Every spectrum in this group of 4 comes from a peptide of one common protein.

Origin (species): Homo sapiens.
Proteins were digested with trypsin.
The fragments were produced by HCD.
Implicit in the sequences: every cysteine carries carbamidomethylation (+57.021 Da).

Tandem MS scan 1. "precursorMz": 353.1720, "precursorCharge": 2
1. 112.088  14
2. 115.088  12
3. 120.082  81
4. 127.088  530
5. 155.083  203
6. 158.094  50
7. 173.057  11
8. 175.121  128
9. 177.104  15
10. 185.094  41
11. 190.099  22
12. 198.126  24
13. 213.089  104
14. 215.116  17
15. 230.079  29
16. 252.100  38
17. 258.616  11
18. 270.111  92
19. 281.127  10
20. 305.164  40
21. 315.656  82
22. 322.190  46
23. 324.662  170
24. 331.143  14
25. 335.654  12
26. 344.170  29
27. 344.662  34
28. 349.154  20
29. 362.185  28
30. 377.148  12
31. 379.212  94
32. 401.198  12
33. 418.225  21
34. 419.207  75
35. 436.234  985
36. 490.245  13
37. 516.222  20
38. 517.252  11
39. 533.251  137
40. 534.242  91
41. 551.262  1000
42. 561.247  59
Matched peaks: 175.121: y1; 322.190: y2; 379.212: y3; 436.234: y4; 551.262: y5; 324.662: y6(2+); 155.083: b2; 270.111: b3; 158.094: y1-17; 305.164: y2-17; 362.185: y3-17; 418.225: y4-18; 419.207: y4-17; 533.251: y5-18; 315.656: y6-18(2+); 252.100: b3-18; 127.088: a2; 344.170: parent-18(2+); 344.662: parent-17(2+); 173.057: int(DG); 185.094: int(PD-28); 213.089: int(PD); 230.079: int(DGG); 377.148: int(DGGF); 112.088: imm. R-17; 120.082: imm. F
Best match: GPDGGFR
P(correct): 99%

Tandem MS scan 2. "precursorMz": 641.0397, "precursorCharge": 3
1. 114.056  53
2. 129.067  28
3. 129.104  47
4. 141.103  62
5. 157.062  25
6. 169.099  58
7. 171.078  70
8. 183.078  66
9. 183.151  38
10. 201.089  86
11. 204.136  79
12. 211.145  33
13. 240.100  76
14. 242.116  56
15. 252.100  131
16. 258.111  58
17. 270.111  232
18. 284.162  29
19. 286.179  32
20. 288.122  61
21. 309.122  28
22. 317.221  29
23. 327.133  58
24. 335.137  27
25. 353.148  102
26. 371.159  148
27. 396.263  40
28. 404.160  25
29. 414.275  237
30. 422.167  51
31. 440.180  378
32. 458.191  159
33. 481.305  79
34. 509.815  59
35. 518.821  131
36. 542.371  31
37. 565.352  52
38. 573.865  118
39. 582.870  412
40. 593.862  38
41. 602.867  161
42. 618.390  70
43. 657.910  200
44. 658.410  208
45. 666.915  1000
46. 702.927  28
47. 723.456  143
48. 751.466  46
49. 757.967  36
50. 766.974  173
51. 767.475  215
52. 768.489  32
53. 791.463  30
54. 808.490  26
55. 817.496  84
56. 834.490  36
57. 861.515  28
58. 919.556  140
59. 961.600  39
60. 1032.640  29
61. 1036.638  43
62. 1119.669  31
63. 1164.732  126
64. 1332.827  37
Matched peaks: 204.136: y2; 317.221: y3; 414.275: y4; 542.371: y5; 1164.732: y11; 582.870: y11(2+); 618.390: y12(2+); 1332.827: y13; 666.915: y13(2+); 723.456: y14(2+); 766.974: y15(2+); 817.496: y16(2+); 114.056: b1; 201.089: b2; 288.122: b3; 129.104: y1-18; 396.263: y4-18; 573.865: y11-18(2+); 657.910: y13-18(2+); 757.967: y15-18(2+); 808.490: y16-18(2+); 183.078: b2-18; 270.111: b3-18; 371.159: b4-18; 458.191: b5-18; 141.103: int(PA-28); 169.099: int(PA); 183.151: int(LP-28); 211.145: int(LP); 242.116: int(PGS); 658.410: y13-18(2+) M+1; 767.475: y15(2+) M+1
Best match: [Acetyl]-ASSTSLPAPGSRPKKPLGK
P(correct): 99%

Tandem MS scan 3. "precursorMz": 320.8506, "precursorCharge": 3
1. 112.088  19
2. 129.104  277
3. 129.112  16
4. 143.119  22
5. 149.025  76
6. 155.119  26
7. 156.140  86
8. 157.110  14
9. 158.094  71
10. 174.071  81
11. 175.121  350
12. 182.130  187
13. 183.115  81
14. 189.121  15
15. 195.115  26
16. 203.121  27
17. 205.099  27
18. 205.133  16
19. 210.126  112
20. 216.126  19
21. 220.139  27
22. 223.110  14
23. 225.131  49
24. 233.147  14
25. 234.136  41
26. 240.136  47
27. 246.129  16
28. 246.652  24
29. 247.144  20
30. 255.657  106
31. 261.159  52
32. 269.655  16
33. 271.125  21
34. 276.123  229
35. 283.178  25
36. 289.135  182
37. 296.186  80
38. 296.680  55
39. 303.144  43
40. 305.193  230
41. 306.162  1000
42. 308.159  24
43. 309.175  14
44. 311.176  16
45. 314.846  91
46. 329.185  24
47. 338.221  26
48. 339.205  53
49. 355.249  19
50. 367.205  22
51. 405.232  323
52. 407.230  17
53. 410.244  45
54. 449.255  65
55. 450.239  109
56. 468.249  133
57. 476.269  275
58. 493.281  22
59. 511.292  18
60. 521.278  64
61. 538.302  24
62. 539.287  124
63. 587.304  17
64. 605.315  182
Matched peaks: 175.121: y1; 306.162: y2; 405.232: y3; 203.121: y3(2+); 476.269: y4; 605.315: y5; 367.205: y6(2+); 157.110: y1-18; 158.094: y1-17; 289.135: y2-17; 587.304: y5-18; 210.126: b2-18; 338.221: b3-18; 339.205: b3-17; 468.249: b4-17; 234.136: b4-18(2+); 538.302: b5-18; 539.287: b5-17; 269.655: b5-18(2+); 314.846: parent-18(3+); 311.176: int(KEA-18); 329.185: int(KEA); 112.088: imm. R-17
Best match: QVKEAVMR
P(correct): 99%

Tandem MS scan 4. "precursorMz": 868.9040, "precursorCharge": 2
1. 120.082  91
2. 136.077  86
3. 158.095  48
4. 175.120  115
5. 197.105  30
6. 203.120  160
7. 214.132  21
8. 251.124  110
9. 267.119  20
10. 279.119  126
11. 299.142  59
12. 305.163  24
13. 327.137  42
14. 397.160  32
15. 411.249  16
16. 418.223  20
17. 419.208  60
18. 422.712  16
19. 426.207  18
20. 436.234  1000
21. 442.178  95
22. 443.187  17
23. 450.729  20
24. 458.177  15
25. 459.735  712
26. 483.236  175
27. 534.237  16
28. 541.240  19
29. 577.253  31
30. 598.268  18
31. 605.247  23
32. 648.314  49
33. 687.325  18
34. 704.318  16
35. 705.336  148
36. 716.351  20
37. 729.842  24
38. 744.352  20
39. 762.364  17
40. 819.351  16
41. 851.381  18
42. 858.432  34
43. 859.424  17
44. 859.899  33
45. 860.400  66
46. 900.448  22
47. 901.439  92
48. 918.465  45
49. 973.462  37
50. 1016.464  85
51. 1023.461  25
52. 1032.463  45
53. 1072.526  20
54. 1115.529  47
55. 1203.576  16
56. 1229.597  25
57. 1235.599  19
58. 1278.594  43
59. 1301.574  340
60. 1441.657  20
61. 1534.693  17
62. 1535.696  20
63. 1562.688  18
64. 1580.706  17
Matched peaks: 175.120: y1; 436.234: y4; 648.314: y6; 705.336: y7; 918.465: y9; 459.735: y9(2+); 729.842: y13(2+); 279.119: b2; 605.247: b4; 704.318: b5; 819.351: b6; 1032.463: b8; 1301.574: b11; 1562.688: b14; 158.095: y1-17; 305.163: y2-17; 418.223: y4-18; 419.208: y4-17; 534.237: y5-17; 687.325: y7-18; 422.712: y8-17(2+); 900.448: y9-18; 901.439: y9-17; 450.729: y9-18(2+); 1016.464: y10-17; 1115.529: y11-17; 1278.594: y12-17; 1441.657: y13-17; 251.124: a2; 577.253: a4; 1534.693: a14; 859.899: parent-18(2+); 214.132: int(GR); 299.142: int(YY-28); 327.137: int(YY); 426.207: int(YYV); 458.177: int(MYY); 120.082: imm. F; 136.077: imm. Y; 860.400: parent-18(2+) M+1; 1535.696: a14 M+1
Best match: FMYYVDGRGPDGGFR
P(correct): 99%

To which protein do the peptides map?
Toll/interleukin-1 receptor domain-containing adapter protein (TIRAP, P58753).

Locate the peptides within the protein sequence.
ASSTSLPAPGSRPKKPLGK (2-20), FMYYVDGRGPDGGFR (193-207), GPDGGFR (201-207), QVKEAVMR (208-215).

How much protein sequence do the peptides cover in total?
covered=42; length=221 residues; coverage=19%